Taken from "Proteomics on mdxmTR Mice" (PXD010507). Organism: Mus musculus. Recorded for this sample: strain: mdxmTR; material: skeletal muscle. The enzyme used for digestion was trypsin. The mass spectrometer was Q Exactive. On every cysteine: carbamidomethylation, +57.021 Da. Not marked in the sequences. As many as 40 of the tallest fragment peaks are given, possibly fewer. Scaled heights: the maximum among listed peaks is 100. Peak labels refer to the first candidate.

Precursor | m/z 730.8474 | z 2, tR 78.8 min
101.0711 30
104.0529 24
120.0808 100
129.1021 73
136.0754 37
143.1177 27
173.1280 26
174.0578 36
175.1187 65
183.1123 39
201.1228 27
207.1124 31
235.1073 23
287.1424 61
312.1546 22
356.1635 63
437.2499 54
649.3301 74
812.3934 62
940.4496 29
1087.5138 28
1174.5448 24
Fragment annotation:
| m/z | ion |
|---|---|
| 175.1187 | y1 |
| 437.2499 | y3 |
| 649.3301 | y5 |
| 812.3934 | y6 |
| 940.4496 | y7 |
| 1087.5138 | y8 |
| 1174.5448 | y9 |
| 174.0578 | b1 |
| 287.1424 | b2 |
| 356.1635 | b3-H2O |
| 173.1280 | int. LS-CO |
| 183.1123 | int. LS-H2O |
| 201.1228 | int. LS |
| 207.1124 | int. SF-CO |
| 235.1073 | int. SF |
| 312.1546 | int. PDV |
| 101.0711 | imm. Q |
| 104.0529 | imm. M |
| 120.0808 | imm. F |
| 136.0754 | imm. Y |
Assignment: [+42.0106]-MLSFQYPDVYR
Conf.: 99%
Error: -0.2 ppm
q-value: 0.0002
From protein: Prolyl endopeptidase (Prep, Q9QUR6)
Location: 1-11
Measured neutral mass: 1459.680 Da